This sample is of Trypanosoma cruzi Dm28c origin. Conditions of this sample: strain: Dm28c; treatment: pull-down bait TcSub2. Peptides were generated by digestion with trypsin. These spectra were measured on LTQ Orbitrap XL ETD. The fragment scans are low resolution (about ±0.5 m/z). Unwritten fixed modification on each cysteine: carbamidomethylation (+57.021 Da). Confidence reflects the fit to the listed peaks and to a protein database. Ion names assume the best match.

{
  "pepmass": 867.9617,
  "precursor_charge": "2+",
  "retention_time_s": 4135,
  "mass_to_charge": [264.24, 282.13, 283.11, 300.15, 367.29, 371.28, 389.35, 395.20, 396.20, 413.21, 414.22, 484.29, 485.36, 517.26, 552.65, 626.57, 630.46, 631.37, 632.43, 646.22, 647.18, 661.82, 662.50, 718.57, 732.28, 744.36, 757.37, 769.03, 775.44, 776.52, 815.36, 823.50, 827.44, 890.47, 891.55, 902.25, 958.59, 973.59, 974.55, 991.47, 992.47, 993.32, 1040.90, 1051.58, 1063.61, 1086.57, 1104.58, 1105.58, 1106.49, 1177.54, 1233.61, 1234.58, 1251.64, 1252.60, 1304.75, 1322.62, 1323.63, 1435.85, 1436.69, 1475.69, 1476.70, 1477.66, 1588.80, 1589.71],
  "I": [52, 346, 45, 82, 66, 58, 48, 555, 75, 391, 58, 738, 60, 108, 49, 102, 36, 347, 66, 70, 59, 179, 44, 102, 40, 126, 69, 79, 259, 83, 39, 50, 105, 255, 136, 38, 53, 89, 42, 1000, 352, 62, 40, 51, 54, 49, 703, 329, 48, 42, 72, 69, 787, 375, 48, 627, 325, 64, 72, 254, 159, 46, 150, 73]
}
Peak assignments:
* 389.35 = y3 +EIK
* 517.26 = y4 +K
* 646.22 = y5 +E
* 775.44 = y6 +E
* 890.47 = y7 +D
* 991.47 = y8 +T
* 1104.58 = y9 +L
* 1251.64 = y10 +F
* 626.57 = y10 2+
* 1322.62 = y11 +A
* 661.82 = y11 2+
* 1435.85 = y12 +I
* 718.57 = y12 2+
* 769.03 = y13 2+ +T
* 300.15 = b3 +(fo)-GLT
* 413.21 = b4 +I
* 484.29 = b5 +A
* 631.37 = b6 +F
* 744.36 = b7 +L
* 1475.69 = b13
* 1588.80 = b14 +I
* 371.28 = y3-H2O
* 757.37 = y6-H2O
* 1086.57 = y9-H2O
* 1233.61 = y10-H2O
* 1304.75 = y11-H2O
* 282.13 = b3-H2O
* 395.20 = b4-H2O
* 827.44 = b8-H2O
* 414.22 = b4 isotope
* 485.36 = b5 isotope
* 632.43 = b6 isotope
* 776.52 = y6 isotope
* 891.55 = y7 isotope
* 992.47 = y8 isotope
* 1105.58 = y9 isotope
* 1252.60 = y10 isotope
* 1323.63 = y11 isotope
* 1436.69 = y12 isotope
* 1476.70 = b13 isotope
* 1589.71 = b14 isotope
Plausible peptides:
1. (fo)-GLTIAFLTDEEKEIK, very likely
Mods: formylation on the N-terminus
Calculated mass: 1733.9087 Da
Explained intensity: 89%
Cleavages seen: 13 of 14
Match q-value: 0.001
Precursor neutral mass: 1733.909 Da
Order not fixed by the main ion series: G1-L2